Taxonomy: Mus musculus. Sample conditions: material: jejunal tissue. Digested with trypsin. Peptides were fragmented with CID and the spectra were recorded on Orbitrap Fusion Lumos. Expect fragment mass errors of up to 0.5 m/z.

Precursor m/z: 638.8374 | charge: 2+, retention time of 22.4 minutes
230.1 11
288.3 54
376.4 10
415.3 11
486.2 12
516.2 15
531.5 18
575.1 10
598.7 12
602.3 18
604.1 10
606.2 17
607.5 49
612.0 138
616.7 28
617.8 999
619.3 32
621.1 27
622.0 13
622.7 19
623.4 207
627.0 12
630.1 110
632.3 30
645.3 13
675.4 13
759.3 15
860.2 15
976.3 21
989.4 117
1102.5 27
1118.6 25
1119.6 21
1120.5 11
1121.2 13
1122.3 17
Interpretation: (tmt)-ANTENTELR
Confidence in the match: high
Competing matches: none
PTMs: a TMT 6/10/11-plex tag on the N-terminus
Monoisotopic mass: 1275.6622 Da
Explained intensity: 18%
Bonds covered: 5 of 8
From protein: Twinfilin-1 (Twf1, Q91YR1)
Protein positions: 215-223
Taxon: Mus musculus
Measured neutral mass: 1275.660 Da
Order not shown by the fragments: N2-E4, T6-E7
Fragment ions:
- y2, 288.3
- prec-H2O++, 630.1
- y5, 632.3
- b4, 645.3
- b5, 759.3
- y8, 976.3
- b7, 989.4
- b8, 1102.5